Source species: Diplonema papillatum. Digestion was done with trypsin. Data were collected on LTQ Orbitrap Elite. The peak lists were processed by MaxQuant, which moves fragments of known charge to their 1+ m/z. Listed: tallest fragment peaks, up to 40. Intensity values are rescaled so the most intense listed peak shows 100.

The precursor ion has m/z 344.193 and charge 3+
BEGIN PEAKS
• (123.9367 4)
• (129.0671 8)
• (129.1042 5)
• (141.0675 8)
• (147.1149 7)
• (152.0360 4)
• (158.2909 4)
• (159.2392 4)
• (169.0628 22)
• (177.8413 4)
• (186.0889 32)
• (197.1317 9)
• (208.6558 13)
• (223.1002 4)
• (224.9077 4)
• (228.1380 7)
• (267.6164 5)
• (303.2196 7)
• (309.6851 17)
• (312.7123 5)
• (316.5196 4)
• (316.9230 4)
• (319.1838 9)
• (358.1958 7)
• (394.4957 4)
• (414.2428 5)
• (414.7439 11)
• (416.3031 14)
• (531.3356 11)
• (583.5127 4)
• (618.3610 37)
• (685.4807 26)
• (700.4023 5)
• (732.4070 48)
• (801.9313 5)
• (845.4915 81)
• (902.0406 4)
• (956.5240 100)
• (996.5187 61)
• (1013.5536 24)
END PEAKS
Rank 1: GQLNSDLRK, almost certain, 99%
Modifications: none | Calculated monoisotopic mass: 1029.5567 Da | Backbone bonds with an ion: 7 of 8 | Source protein: Tubulin beta chain (Btub, D9YM19) | Peptide ends: one end was not made by the enzyme
Peak labels:
BEGIN PEAKS
• (123.9367 4) n/a
• (129.0671 8) n/a
• (129.1042 5) y1-H2O
• (141.0675 8) n/a
• (147.1149 7) y1
• (152.0360 4) n/a
• (158.2909 4) n/a
• (159.2392 4) n/a
• (169.0628 22) b2-NH3
• (177.8413 4) n/a
• (186.0889 32) b2
• (197.1317 9) n/a
• (208.6558 13) y3^2+
• (223.1002 4) n/a
• (224.9077 4) n/a
• (228.1380 7) LN internal
• (267.6164 5) n/a
• (303.2196 7) y2
• (309.6851 17) y5^2+
• (312.7123 5) n/a
• (316.5196 4) n/a
• (316.9230 4) n/a
• (319.1838 9) n/a
• (358.1958 7) y6-NH3^2+
• (394.4957 4) n/a
• (414.2428 5) y7-H2O^2+
• (414.7439 11) y7-NH3^2+
• (416.3031 14) y3
• (531.3356 11) y4
• (583.5127 4) n/a
• (618.3610 37) y5
• (685.4807 26) n/a
• (700.4023 5) n/a
• (732.4070 48) y6
• (801.9313 5) n/a
• (845.4915 81) y7
• (902.0406 4) n/a
• (956.5240 100) y8-NH3
• (996.5187 61) n/a
• (1013.5536 24) n/a
END PEAKS